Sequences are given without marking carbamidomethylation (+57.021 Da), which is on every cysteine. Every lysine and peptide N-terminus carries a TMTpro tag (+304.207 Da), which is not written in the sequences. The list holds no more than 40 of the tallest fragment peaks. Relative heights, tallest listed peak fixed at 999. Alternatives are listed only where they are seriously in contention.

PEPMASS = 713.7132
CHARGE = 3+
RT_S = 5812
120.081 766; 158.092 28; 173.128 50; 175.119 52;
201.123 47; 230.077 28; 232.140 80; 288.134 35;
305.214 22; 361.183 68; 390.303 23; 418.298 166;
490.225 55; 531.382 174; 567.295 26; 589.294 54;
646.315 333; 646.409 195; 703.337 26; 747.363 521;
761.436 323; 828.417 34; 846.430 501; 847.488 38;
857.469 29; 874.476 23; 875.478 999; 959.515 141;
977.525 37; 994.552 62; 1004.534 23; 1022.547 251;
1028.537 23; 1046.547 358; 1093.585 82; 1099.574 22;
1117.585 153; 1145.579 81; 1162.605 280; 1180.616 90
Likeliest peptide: LLDDNFASIVTGVEEGR (confidence 0.99)
Mass error: -0.1 ppm
Share of listed intensity explained: 96%
Cleavages seen: 16 of 16
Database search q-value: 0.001
Precursor neutral mass: 2138.118 Da
Order not shown by the fragments: none
Explained peaks: 175.119 = y1, 232.140 = y2, 361.183 = y3, 490.225 = y4, 589.294 = y5, 646.315 = y6, 747.363 = y7, 846.430 = y8, 959.515 = y9, 1046.547 = y10, 1117.585 = y11, 418.298 = b1, 531.382 = b2, 646.409 = b3, 761.436 = b4, 875.478 = b5, 1022.547 = b6, 1093.585 = b7, 1180.616 = b8, 158.092 = y1-NH3, 828.417 = y8-H2O, 1028.537 = y10-H2O, 1099.574 = y11-H2O, 857.469 = b5-H2O, 1004.534 = b6-H2O, 1162.605 = b8-H2O, 390.303 = a1, 847.488 = a5, 994.552 = a6, 173.128 = int. SI-CO, 201.123 = int. SI, 230.077 = int. DN, 120.081 = F immonium, 305.214 = whole tag

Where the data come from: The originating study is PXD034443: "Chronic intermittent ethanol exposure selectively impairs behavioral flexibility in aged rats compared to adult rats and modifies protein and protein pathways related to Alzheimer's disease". Species: Rattus norvegicus. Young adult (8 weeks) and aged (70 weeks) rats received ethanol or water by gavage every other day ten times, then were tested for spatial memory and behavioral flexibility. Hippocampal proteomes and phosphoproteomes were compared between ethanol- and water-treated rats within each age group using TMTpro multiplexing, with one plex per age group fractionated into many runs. The protease here was trypsin. The peptides were measured on Q Exactive HF.